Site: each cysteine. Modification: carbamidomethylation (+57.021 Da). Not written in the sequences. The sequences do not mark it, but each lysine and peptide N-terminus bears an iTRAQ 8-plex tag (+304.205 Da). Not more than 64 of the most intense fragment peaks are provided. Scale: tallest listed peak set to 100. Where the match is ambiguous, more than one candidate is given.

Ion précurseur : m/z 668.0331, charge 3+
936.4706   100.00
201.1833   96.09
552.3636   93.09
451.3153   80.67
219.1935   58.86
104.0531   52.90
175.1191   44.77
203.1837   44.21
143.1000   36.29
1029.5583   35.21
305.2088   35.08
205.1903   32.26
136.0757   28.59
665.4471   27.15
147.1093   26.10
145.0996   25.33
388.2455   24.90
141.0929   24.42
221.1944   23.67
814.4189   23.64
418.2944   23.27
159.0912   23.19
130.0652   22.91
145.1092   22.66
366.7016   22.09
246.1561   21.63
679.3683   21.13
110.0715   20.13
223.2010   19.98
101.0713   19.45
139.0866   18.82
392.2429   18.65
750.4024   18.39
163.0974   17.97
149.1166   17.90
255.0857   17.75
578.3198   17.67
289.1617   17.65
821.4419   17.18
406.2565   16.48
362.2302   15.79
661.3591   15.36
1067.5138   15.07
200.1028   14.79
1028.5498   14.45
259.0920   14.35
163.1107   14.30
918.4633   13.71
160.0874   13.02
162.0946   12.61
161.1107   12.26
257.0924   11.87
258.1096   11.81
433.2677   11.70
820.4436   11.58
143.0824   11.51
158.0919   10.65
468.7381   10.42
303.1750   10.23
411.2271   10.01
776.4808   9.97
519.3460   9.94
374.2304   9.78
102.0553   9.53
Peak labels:
m/z 936.47: b6
m/z 552.36: y2
m/z 451.32: y1
m/z 104.05: M immonium
m/z 305.21: tag ion
m/z 665.45: y3
m/z 159.09: W immonium
m/z 679.37: b3
m/z 101.07: Q immonium
m/z 392.24: b1
m/z 750.40: b4
m/z 578.32: b2
m/z 821.44: b5
m/z 661.36: b3-H2O
m/z 1067.51: b7
m/z 918.46: b6-H2O
m/z 258.11: AAD internal
m/z 776.48: y4-NH3
Possible sequences:
* SWTAADMAAQITK (confident, 99%)
Calculated mass: 2001.0815 Da; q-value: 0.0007; Measured neutral mass: 2001.077 Da; Residues the ladder does not order: A8-Q10

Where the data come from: The sample analysed here came from Homo sapiens. Tissue ground in liquid nitrogen, extracted in SDS/DTT/Tris buffer at 95 °C with sonication, tryptic digestion, iTRAQ labelling, LC-MS/MS on a Q Exactive. The sample: material: uterosacral ligament connective tissue. The digesting enzyme was trypsin. Data were collected on Q Exactive.